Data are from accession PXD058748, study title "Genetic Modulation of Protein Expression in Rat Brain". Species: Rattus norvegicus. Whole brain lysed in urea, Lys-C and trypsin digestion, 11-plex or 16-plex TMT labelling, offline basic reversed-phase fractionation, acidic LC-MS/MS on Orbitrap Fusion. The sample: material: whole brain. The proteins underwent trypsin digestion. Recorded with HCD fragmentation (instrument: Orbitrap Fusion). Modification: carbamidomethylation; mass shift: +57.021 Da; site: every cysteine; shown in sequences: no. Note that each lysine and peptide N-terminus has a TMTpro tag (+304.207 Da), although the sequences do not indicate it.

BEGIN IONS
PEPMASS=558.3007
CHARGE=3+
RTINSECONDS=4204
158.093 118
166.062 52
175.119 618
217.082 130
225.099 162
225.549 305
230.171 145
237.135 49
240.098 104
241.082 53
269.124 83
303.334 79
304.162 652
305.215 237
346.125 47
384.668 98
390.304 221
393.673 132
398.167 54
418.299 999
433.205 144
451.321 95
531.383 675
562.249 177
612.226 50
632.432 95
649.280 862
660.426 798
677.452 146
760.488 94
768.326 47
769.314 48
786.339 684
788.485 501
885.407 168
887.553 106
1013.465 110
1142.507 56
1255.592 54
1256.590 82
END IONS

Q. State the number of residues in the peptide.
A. 11 residues long.

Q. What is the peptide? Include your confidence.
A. LLEQVHSEEER (confidence 99%)

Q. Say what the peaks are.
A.
158.09: y1-NH3
175.12: y1
217.08: internal SE
225.10: internal HS
237.14: internal VH
304.16: y2
305.22: cleaved tag
346.13: internal SEE
384.67: y6-H2O²⁺
390.30: a1
393.67: y6²⁺
418.30: b1
433.21: y3
531.38: b2
562.25: y4
632.43: a3
649.28: y5
660.43: b3
760.49: a4
768.33: y6-H2O
769.31: y6-NH3
786.34: y6
788.49: b4
885.41: y7
887.55: b5
1013.47: y8
1142.51: y9
1255.59: y10
1256.59: y10+i

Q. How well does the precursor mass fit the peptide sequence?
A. Compared with the calculated m/z (558.2990), the error amounts to +3.0 ppm.

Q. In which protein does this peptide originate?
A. B box and SPRY domain-containing protein (Bspry, Q6P6S3), residues 174 to 184 (not unique: other genes encoding it, 1).